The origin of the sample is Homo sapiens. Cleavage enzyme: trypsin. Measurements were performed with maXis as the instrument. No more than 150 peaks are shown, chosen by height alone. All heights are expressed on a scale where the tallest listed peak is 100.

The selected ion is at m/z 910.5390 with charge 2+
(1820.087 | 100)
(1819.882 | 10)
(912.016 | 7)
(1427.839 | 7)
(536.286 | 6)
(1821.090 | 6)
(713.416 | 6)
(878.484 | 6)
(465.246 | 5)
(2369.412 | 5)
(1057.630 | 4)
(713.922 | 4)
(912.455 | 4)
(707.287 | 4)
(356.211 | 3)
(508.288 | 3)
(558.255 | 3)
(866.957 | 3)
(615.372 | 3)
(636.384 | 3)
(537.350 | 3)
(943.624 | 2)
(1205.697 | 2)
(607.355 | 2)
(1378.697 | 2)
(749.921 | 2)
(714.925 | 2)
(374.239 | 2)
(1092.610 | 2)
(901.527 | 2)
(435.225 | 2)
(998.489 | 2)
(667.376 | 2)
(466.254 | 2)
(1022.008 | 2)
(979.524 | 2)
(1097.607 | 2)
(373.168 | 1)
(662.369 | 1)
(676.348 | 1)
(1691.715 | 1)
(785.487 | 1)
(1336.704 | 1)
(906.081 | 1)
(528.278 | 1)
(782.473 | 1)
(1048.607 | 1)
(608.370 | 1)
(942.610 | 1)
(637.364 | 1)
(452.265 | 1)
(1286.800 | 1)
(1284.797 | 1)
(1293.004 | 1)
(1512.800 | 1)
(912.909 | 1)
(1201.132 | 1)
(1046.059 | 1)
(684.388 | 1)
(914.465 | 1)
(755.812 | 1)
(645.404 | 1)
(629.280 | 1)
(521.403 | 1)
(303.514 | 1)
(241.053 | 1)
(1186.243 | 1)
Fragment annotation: y(3) (374.239); b(4) (465.246); b(4) isotope (466.254); a(5) (508.288); b(5) (536.286); y(5) (615.372); b(12)^2 (667.376); b(8) (878.484); parent-H2O^2 (901.527); y(8) (942.610); b(9) (979.524); y(9) (1057.630); b(10) (1092.610); b(11) (1205.697); y(11) (1284.797)
Best hit: FVFAAVKDTILQLNLK 0.99
Elemental formula: C87H142N20O22
Calculated mass: 1819.0608 Da
Precursor error: +1.5 ppm
Intensity explained: 17%
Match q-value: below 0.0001
Measured neutral mass: 1819.063 Da